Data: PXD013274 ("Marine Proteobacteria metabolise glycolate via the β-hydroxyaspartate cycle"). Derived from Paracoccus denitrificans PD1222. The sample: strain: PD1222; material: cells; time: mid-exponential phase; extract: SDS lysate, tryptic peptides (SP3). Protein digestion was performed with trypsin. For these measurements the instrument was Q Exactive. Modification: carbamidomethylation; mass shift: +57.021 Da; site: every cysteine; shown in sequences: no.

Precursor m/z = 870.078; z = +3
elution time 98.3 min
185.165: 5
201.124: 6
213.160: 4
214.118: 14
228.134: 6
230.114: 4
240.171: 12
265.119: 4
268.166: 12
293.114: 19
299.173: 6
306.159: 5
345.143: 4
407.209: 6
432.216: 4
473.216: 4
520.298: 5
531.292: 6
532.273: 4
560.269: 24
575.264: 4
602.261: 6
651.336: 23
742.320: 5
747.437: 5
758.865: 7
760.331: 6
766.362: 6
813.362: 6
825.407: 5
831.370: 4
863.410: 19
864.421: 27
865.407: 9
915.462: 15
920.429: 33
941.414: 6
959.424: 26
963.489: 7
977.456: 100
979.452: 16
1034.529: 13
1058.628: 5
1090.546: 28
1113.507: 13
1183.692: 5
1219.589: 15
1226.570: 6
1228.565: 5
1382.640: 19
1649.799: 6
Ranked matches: {"AAAMGAEGTAQPGIYELGGPDMLTMR": "99%"}
Mods: none; Chemical formula: C110H178N30O37S3; Calculated monoisotopic mass: 2607.2131 Da; Explained intensity: 72%; Backbone bonds with an ion: 18 of 25; Protein's organism: Paracoccus denitrificans; Neutral mass: 2607.212 Da
Ion assignments:
b3+ 214.118
internal LGG 228.134
internal GTA 230.114
internal YE-CO 265.119
internal PGI 268.166
internal YE 293.114
y2+ 306.159
y3+ 407.209
y7++ 432.216
b6+ 473.216
y4+ 520.298
internal PGIYE 560.269
b7+ 602.261
y5+ 651.336
b9-H2O+ 742.320
b9+ 760.331
y6+ 766.362
b10-H2O+ 813.362
y15++ 825.407
b10+ 831.370
y7+ 863.410
y8+ 920.429
b11-H2O+ 941.414
b11+ 959.424
y9+ 977.456
y10+ 1090.546
b13+ 1113.507
y11+ 1219.589
b14+ 1226.570
y12+ 1382.640
y15+ 1649.799